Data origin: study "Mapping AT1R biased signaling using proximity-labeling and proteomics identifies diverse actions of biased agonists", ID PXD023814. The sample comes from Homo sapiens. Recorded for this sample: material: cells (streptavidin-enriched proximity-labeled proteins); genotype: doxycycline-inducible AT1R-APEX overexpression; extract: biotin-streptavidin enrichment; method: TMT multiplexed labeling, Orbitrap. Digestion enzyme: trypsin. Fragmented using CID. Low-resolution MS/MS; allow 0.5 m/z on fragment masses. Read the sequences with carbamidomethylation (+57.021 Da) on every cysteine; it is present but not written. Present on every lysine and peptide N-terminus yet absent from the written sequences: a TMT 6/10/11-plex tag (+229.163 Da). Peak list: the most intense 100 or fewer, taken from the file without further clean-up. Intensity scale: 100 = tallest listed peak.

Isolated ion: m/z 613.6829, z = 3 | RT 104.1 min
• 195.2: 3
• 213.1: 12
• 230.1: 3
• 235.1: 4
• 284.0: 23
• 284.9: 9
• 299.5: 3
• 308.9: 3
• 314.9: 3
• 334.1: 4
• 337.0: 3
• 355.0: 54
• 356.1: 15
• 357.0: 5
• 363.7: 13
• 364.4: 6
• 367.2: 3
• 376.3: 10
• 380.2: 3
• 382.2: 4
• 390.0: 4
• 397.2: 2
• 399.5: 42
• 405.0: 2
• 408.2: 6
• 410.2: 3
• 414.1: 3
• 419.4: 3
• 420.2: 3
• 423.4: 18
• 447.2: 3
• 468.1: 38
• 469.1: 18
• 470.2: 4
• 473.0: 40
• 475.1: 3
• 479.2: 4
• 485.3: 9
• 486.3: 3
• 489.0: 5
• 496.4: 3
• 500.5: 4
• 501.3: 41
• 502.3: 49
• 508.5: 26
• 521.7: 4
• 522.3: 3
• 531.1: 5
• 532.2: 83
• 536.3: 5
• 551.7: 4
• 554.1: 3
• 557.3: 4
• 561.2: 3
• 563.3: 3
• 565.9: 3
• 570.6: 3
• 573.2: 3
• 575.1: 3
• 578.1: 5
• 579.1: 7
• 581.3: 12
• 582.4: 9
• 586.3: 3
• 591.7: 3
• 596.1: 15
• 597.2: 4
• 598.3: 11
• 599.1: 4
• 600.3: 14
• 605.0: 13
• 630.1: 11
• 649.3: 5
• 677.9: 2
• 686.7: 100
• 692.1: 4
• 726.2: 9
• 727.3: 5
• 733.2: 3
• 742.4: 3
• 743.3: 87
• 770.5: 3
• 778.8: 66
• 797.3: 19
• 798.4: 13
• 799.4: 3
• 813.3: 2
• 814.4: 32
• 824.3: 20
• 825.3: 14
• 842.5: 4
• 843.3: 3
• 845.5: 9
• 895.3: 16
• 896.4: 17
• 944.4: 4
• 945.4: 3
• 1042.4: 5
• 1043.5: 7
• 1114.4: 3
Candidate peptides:
1. IAALQAFADQLIAAGH (prob. 0.99)
Elemental formula: C81[13C]4H136N21[15N]O23; Calculated monoisotopic mass: 1838.0253 Da; Precursor mass error: +0.8 ppm; Matched intensity: 49%; Bonds covered: 11 of 15; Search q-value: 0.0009; From protein: Spectrin alpha chain, non-erythrocytic 1 (SPTAN1, Q13813); Protein positions: 1501-1516; Protein's organism: Homo sapiens; Observed mass: 1838.027 Da; Specificity: one end was not made by the enzyme; Stretches of unproven order: I1-A3, D9-Q10, G15-H16
Annotation:
213.1: y2+
284.0: y3+
337.0: y4-H2O+
355.0: y4+
356.1: y4+ isotope
363.7: b5++
468.1: y5+
485.3: b3+
486.3: b3+ isotope
508.5: b8++
521.7: y10++
563.3: y6-H2O+
581.3: y6+
598.3: b4+
599.1: b4+ isotope
630.1: b10++
686.7: b11++
726.2: b5+
743.3: b12++
778.8: b13++
797.3: b6+
814.4: b14++
824.3: y8+
895.3: y9+
944.4: b7+
945.4: b7+ isotope
1042.4: y10+